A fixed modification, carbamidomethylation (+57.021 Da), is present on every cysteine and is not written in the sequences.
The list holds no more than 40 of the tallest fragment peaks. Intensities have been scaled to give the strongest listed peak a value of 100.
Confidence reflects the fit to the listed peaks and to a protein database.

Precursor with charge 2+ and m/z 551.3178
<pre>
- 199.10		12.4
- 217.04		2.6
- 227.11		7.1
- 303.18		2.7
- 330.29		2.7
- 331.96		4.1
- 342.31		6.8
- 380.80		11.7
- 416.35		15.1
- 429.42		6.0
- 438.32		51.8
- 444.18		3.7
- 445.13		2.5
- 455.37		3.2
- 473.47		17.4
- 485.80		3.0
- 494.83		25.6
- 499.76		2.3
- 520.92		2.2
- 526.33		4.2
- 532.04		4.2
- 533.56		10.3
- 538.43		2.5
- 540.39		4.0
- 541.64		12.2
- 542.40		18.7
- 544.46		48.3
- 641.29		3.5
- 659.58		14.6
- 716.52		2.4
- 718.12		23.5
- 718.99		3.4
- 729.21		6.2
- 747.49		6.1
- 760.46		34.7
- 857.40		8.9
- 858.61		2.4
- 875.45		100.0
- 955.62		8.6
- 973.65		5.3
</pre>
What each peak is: 303.18 [y2] | 416.35 [y3] | 473.47 [y4] | 544.46 [y5] | 659.58 [y6] | 330.29 [y6++] | 760.46 [y7] | 380.80 [y7++] | 875.45 [y8] | 438.32 [y8++] | 494.83 [y9++] | 227.11 [b2] | 342.31 [b3] | 955.62 [b9] | 455.37 [y4-H2O] | 857.40 [y8-H2O] | 540.39 [b5-H2O] | 199.10 [a2] | 542.40 [precursor-H2O++]
Best match: LIDTDAGLRK
How sure: 99%
Theoretical neutral mass: 1100.6190 Da | Precursor mass error: +1.9 ppm | Matched intensity: 78% | Cleavages seen: 9 of 9 | Observed mass: 1100.621 Da | Residues whose order the peaks leave open: none

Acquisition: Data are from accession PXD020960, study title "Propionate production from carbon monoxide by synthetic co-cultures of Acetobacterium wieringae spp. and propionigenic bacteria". Species listed for the study: Acetobacterium wieringae and Anaerotignum neopropionicum DSM 3847. Recorded for this sample: strain: Acetobacterium wieringae strain JM + Anaerotignum neopropionicum DSM 3847; material: cell pellet; treatment: carbon monoxide with 20 mM acetate; medium: basal medium with 1 mM formate, 0.1 g/L yeast extract, 20 mM acetate, CO/N2/CO2 (50:30:20) headspace; time: day 4; extract: SDS lysate, in-gel trypsin digest; fraction: gel slice 1. Enzyme used for proteolysis: trypsin. Spectra from LTQ Orbitrap, fragmentation method CID. Low-resolution MS/MS; allow 0.5 m/z on fragment masses.